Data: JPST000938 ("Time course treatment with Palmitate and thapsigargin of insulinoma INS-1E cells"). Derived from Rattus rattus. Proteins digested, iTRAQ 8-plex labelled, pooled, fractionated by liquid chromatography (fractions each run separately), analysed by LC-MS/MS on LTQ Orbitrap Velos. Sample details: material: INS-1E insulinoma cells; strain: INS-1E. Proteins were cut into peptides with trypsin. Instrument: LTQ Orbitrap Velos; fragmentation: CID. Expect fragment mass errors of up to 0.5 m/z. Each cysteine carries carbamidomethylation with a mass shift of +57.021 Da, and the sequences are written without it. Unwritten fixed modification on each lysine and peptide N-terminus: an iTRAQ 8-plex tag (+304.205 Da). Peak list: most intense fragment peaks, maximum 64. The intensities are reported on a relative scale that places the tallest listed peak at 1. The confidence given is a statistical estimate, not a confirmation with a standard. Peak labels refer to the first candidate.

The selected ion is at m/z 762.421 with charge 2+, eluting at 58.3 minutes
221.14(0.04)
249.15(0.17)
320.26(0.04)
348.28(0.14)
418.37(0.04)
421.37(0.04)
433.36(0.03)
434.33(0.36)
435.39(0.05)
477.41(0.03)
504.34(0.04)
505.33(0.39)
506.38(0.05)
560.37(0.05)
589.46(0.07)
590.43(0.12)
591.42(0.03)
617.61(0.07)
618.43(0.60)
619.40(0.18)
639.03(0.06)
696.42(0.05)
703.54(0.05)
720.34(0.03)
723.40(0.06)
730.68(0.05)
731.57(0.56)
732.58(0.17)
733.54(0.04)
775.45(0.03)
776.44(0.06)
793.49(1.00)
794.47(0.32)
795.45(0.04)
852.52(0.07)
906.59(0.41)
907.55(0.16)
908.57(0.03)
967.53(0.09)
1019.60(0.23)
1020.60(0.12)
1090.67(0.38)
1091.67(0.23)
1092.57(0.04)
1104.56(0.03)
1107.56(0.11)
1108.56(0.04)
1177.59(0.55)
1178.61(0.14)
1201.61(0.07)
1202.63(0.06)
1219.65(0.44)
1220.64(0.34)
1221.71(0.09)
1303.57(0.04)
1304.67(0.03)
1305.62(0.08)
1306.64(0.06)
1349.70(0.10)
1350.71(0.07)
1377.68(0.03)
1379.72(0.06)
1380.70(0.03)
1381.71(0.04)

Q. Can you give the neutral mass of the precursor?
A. The neutral mass is 1522.827 Da, from (m/z − 1.00728) × 2.

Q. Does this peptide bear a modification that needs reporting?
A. Modifications to report: none.

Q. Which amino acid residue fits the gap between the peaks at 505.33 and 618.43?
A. Spacing 113.10 -> leucine or isoleucine (L/I), residue mass 113.08.

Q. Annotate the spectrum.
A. y5++ = 320.26; b1+ = 434.33; b1+ isotope = 435.39; a2+ = 477.41; b2+ = 505.33; b2+ isotope = 506.38; a3+ = 590.43; b3+ = 618.43; b3+ isotope = 619.40; y6+ = 696.42; a4+ = 703.54; b4+ = 731.57; b4+ isotope = 732.58; y7-H2O+ = 775.45; y7-NH3+ = 776.44; y7+ = 793.49; y7+ isotope = 794.47; y8+ = 906.59; y8+ isotope = 907.55; y9+ = 1019.60; y9+ isotope = 1020.60; y10+ = 1090.67; y10+ isotope = 1091.67; b10+ = 1349.70; b10+ isotope = 1350.71

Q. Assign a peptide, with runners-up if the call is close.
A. EAIIPGSVYDR
Posterior probability: 99%

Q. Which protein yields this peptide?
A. Regulator of nonsense transcripts 1 (Upf1, A0A0U1RS25, Rattus norvegicus), residues 945 to 955.

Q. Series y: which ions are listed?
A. y5, y6, y7, y8, y9 and y10.

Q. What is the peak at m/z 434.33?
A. The annotation at m/z 434.33 is b1+, which stands for the first residue (E), charge 1+.

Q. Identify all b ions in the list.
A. b1, b2, b3, b4 and b10.